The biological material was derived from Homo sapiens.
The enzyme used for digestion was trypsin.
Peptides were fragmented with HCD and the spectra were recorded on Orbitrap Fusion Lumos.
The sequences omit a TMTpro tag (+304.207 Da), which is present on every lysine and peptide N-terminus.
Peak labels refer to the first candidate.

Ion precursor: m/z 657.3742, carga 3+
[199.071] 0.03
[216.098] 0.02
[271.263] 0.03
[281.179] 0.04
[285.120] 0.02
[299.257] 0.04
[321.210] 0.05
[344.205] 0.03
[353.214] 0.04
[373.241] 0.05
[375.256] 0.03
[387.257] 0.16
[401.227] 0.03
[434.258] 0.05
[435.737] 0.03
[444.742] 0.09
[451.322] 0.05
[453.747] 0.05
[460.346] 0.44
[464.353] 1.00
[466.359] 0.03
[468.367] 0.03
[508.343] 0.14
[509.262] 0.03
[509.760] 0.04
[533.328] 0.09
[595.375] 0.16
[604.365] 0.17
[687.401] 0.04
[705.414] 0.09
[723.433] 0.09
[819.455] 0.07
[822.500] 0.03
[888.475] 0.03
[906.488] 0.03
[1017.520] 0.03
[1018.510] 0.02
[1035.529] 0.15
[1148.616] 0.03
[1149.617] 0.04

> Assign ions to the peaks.
451.32 y1, 508.34 y2, 595.38 y3, 723.43 y4, 822.50 y5, 434.26 b1, 533.33 b2, 604.37 b3, 705.41 b4, 819.46 b5, 906.49 b6, 1035.53 b7, 1148.62 b8, 353.21 y4-H2O²⁺, 687.40 b4-H2O, 888.48 b6-H2O, 1017.52 b7-H2O, 1018.51 b7-NH3, 1149.62 b8 isotope

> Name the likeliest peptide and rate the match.
EVATNSELVQSGK (very high)